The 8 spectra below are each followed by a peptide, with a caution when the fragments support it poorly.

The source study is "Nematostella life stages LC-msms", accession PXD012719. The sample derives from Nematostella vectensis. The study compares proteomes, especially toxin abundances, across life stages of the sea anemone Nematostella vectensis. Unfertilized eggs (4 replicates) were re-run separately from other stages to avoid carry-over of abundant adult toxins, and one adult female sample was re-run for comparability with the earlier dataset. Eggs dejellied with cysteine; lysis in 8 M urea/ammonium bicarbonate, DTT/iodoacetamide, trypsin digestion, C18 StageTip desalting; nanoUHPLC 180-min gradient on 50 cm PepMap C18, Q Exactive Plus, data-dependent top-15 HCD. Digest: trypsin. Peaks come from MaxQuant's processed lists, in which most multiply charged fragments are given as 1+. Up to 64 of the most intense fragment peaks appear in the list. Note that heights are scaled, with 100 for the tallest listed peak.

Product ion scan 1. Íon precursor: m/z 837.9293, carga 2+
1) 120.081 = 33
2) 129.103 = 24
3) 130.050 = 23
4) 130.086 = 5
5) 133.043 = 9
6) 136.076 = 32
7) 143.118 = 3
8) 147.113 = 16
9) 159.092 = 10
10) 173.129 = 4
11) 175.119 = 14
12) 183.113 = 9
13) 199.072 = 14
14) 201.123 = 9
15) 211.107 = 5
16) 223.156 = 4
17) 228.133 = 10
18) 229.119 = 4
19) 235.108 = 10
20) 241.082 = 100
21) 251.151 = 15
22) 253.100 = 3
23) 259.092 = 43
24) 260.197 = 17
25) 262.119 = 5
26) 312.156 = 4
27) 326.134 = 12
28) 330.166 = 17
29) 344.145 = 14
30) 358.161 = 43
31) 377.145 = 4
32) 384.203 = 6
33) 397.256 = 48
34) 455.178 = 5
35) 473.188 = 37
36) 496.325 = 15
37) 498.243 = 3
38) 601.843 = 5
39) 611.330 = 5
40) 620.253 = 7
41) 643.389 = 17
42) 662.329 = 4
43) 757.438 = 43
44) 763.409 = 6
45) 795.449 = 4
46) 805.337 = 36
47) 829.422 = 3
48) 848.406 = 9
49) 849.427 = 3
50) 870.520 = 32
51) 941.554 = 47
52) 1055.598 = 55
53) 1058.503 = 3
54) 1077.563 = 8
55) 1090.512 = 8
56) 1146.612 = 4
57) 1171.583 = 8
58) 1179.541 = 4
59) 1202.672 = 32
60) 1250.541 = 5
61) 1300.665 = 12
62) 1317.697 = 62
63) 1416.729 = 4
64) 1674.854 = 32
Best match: (ac)-SEVDFNALNFVHLK, almost certain
Mods: acetylation on the N-terminus
Formula: C77H115N19O23
Theoretical neutral mass: 1673.8413 Da
Precursor error: +1.6 ppm
Identified fragments: 147.113 = y(1) +K; 260.197 = y(2) +L; 397.256 = y(3) +H; 496.325 = y(4) +V; 643.389 = y(5) +F; 757.438 = y(6) +N; 870.520 = y(7) +L; 941.554 = y(8) +A; 1055.598 = y(9) +N; 1202.672 = y(10) +F; 601.843 = y(10) 2+; 1317.697 = y(11) +D; 130.050 = b(1) +(ac)-S; 259.092 = b(2) +E; 358.161 = b(3) +V; 473.188 = b(4) +D; 620.253 = b(5) +F; 805.337 = b(7) +NA; 1179.541 = b(10) +LNF; 129.103 = y(1)-H2O; 130.086 = y(1)-NH3; 1300.665 = y(11)-NH3; 241.082 = b(2)-H2O; 455.178 = b(4)-H2O; 330.166 = a(3); 829.422 = precursor-NH3 2+; 1674.854 = precursor; 201.123 = internal-EV-CO; 211.107 = internal-EV-H2O; 223.156 = internal-HL-CO; 228.133 = internal-LN; 229.119 = internal-EV; 251.151 = internal-HL; 262.119 = internal-FN; 326.134 = internal-EVD-H2O; 344.145 = internal-EVD; 377.145 = internal-DFN; 384.203 = internal-FVH; 498.243 = internal-NFVH; 120.081 = imm F

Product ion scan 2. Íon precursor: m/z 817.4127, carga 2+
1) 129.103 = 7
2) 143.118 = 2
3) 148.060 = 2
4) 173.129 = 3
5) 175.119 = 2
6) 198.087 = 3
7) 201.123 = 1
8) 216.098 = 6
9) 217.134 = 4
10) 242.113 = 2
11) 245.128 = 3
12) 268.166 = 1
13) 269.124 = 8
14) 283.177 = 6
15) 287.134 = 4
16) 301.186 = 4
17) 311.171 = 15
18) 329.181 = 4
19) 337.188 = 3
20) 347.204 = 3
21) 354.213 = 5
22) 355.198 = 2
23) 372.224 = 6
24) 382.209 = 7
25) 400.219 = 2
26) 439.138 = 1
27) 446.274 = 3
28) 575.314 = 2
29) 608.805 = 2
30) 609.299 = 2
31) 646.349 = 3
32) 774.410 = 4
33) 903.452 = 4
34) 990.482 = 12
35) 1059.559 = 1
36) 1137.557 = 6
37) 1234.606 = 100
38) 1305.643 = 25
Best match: GASIAPFSEQAEVTAR, almost certain
Mods: none
Formula: C70H112N20O25
Theoretical neutral mass: 1632.8107 Da
Precursor error: +0.1 ppm
Identified fragments: 175.119 = y(1) +R; 347.204 = y(3) +TA; 446.274 = y(4) +V; 575.314 = y(5) +E; 646.349 = y(6) +A; 774.410 = y(7) +Q; 903.452 = y(8) +E; 990.482 = y(9) +S; 1137.557 = y(10) +F; 1234.606 = y(11) +P; 1305.643 = y(12) +A; 216.098 = b(3) +GAS; 329.181 = b(4) +I; 400.219 = b(5) +A; 608.805 = y(11)-H2O 2+; 609.299 = y(11)-NH3 2+; 198.087 = b(3)-H2O; 311.171 = b(4)-H2O; 382.209 = b(5)-H2O; 301.186 = a(4); 372.224 = a(5); 173.129 = internal-SI-CO; 201.123 = internal-SI; 217.134 = internal-PF-CO; 245.128 = internal-PF

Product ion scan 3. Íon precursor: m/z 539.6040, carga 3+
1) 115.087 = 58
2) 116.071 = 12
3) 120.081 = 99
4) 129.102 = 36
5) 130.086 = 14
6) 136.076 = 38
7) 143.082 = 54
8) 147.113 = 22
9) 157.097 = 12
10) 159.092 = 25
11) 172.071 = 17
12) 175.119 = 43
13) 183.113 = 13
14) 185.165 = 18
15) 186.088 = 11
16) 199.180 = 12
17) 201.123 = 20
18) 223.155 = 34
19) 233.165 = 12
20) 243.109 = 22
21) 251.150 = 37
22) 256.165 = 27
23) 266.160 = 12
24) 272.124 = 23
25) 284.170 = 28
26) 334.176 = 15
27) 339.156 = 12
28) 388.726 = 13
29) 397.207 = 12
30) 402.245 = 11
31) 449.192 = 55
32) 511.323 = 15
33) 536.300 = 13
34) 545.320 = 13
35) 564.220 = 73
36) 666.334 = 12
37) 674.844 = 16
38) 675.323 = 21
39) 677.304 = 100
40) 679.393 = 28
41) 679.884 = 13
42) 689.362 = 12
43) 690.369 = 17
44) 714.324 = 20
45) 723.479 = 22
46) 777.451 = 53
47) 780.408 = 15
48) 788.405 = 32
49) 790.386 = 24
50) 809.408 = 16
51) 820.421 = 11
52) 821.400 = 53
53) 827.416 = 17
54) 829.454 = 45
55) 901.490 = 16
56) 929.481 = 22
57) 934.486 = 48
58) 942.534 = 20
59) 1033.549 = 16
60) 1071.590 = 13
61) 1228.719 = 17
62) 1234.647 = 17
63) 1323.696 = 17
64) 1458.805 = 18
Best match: SPGEITELILDNC(cam)R, highly likely
Mods: carbamidomethylation on C13
Formula: C67H113N19O25S
Theoretical neutral mass: 1615.7876 Da
Precursor error: +1.6 ppm
Identified fragments: 175.119 = y(1) +R; 449.192 = y(3) +NC(cam); 564.220 = y(4) +D; 677.304 = y(5) +L; 339.156 = y(5) 2+; 790.386 = y(6) +I; 714.324 = b(7); 827.416 = b(8) +L; 809.408 = b(8)-H2O; 157.097 = a(2); 397.207 = internal-PGEI

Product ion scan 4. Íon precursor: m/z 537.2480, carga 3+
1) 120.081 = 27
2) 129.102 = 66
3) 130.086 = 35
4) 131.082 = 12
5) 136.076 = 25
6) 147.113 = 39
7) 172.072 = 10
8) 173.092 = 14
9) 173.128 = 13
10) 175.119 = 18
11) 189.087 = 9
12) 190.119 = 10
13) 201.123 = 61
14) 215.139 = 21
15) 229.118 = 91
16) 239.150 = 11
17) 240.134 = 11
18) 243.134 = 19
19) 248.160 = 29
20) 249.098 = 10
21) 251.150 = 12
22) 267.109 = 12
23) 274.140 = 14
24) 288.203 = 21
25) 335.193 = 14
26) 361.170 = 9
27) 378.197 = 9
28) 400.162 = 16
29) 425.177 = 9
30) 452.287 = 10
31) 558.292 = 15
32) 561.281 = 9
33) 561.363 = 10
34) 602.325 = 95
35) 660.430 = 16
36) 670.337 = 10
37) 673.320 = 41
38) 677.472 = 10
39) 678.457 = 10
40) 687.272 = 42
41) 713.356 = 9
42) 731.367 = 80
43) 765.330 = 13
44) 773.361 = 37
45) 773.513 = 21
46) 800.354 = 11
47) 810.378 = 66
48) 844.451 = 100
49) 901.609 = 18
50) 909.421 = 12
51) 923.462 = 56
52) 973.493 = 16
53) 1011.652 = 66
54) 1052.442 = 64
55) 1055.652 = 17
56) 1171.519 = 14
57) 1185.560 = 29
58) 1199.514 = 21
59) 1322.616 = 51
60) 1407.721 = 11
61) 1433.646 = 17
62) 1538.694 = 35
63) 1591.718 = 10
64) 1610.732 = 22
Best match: ASEHFDLHDFYTK, almost certain
Mods: none
Formula: C74H100N18O23
Theoretical neutral mass: 1608.7209 Da
Precursor error: +0.8 ppm
Identified fragments: 147.113 = y(1) +K; 248.160 = y(2) +T; 558.292 = y(4) +FY; 673.320 = y(5) +D; 810.378 = y(6) +H; 923.462 = y(7) +L; 1185.560 = y(9) +FD; 1322.616 = y(10) +H; 1538.694 = y(12) +SE; 425.177 = b(4); 687.272 = b(6) +FD; 800.354 = b(7) +L; 1052.442 = b(9) +HD; 1199.514 = b(10) +F; 129.102 = y(1)-H2O; 130.086 = y(1)-NH3; 1433.646 = y(11)-H2O; 131.082 = a(2); 1171.519 = a(10); 400.162 = internal-HFD; 120.081 = imm F; 136.076 = imm Y

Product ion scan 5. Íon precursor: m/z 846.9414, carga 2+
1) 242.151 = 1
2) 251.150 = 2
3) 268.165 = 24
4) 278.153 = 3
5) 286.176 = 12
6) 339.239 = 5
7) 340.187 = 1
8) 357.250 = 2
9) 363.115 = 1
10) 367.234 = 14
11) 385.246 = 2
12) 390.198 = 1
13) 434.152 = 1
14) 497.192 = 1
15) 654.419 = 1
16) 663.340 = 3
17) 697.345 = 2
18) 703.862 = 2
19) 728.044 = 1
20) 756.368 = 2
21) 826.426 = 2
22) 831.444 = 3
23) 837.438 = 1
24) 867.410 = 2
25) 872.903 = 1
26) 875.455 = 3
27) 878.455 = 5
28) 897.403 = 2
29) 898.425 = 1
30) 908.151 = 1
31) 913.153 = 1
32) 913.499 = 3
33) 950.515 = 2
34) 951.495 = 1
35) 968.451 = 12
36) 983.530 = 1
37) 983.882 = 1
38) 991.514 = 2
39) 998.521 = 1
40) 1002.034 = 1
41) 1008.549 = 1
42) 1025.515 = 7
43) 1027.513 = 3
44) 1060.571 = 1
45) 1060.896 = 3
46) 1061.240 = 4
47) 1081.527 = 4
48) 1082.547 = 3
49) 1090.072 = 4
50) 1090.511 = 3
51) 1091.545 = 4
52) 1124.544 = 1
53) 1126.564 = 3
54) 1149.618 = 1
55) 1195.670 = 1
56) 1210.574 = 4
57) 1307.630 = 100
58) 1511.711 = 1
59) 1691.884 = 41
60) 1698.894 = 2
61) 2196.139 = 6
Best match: no reliable match

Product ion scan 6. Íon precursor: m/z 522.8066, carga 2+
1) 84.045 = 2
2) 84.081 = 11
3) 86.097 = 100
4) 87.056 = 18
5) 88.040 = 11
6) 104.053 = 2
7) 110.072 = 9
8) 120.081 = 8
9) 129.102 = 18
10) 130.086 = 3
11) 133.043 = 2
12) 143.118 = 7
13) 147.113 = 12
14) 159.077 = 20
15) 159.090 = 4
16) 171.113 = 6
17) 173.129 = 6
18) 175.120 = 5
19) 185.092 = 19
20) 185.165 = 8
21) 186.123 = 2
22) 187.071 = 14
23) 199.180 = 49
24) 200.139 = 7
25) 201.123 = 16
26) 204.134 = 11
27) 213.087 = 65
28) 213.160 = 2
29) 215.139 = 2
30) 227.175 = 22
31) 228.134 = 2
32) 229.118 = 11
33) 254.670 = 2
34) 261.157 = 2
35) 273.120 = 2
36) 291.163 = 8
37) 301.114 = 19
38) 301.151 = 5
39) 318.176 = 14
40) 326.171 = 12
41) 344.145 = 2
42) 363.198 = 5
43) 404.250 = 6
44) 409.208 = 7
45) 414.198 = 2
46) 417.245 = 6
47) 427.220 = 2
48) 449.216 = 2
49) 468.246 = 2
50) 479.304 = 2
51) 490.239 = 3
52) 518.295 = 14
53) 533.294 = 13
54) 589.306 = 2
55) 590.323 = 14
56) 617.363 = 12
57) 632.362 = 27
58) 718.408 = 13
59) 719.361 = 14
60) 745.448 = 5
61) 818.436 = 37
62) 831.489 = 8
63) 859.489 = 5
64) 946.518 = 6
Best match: LIVENLSTR, more likely than not
Identified fragments: 175.120 = y(1) +R; 363.198 = y(3) +ST; 590.323 = y(5) +NL; 719.361 = y(6) +E; 818.436 = y(7) +V; 227.175 = b(2) +LI; 199.180 = a(2); 84.045 = imm E-H2O; 86.097 = imm L/I; 87.056 = imm N

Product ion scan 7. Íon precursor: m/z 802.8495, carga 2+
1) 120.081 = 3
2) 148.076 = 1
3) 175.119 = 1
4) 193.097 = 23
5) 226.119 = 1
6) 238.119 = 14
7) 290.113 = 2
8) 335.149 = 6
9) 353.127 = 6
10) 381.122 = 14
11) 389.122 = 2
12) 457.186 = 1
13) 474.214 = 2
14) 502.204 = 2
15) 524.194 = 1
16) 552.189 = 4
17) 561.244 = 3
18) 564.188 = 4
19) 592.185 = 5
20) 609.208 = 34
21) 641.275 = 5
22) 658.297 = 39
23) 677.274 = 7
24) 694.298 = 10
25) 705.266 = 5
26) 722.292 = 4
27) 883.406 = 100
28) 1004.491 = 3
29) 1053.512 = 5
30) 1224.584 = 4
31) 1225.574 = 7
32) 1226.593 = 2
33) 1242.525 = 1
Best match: not identified

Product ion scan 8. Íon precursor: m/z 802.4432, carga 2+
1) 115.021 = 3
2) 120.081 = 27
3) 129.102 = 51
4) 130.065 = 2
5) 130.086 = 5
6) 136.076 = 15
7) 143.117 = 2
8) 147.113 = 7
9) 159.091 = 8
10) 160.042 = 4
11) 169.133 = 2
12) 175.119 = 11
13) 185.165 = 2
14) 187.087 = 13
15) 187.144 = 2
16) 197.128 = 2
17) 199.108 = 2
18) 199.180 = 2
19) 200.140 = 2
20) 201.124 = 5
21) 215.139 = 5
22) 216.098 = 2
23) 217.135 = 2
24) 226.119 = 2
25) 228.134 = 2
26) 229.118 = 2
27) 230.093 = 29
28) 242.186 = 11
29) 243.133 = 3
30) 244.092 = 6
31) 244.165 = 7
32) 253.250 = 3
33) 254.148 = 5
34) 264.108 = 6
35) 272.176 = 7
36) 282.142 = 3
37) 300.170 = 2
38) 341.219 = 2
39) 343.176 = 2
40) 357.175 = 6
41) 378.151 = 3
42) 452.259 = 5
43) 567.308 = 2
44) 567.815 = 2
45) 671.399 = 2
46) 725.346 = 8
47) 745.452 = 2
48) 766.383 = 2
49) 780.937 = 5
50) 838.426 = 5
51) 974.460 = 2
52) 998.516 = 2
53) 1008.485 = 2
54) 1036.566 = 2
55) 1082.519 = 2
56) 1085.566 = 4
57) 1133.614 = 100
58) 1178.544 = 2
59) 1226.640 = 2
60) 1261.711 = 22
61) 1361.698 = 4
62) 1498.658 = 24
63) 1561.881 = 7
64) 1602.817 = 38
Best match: no reliable match